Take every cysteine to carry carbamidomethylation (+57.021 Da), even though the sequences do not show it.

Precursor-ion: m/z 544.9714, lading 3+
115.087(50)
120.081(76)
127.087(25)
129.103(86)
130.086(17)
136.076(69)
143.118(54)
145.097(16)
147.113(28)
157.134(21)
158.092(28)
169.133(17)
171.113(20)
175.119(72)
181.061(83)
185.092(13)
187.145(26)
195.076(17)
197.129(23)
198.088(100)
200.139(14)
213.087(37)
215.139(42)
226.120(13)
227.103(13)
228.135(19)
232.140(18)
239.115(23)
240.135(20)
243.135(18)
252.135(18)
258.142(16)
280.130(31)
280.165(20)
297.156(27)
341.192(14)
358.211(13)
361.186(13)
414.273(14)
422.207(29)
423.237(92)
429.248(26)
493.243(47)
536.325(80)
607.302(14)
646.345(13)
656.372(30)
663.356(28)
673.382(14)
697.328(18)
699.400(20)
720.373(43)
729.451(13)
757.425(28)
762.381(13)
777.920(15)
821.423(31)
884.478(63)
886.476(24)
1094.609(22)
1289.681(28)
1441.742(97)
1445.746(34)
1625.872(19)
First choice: EKVITQLTGGLAGM[+15.9949]AK [high]
Modified residues: oxidation on M14
Elemental formula: C70H125N19O23S
Calculated mass: 1631.8916 Da
Mass error: +0.4 ppm
Cleavages seen: 8 of 15
Order not fixed by the main ion series: E1-K2, V3-Q6, G10-L11, G13-A15
Identified fragments: y1-18 (129.103); y1-17 (130.086); y1 (147.113); y2-18 (200.139); b2-18 (240.135); b2 (258.142); y4-64 (358.211); y4 (422.207); y5-64 (429.248); y5 (493.243); y8-64 (656.372); y7 (663.356); b6 (699.400); y8 (720.373); y9-64 (757.425); y9 (821.423)

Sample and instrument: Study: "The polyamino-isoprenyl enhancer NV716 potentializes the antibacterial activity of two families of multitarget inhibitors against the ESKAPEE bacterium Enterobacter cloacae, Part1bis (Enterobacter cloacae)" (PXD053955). The specimen is from Enterobacter cloacae. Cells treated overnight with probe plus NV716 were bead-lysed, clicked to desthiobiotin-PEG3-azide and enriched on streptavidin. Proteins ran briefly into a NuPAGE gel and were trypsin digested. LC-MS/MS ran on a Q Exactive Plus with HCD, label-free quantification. Sample details: strain: ATCC 23355; material: cell lysate; extract: streptavidin enrichment of click-labelled proteins. Digested with trypsin. Spectrometer: Q Exactive Plus. Fragment peaks have been charge-reduced to 1+ wherever their charge could be determined.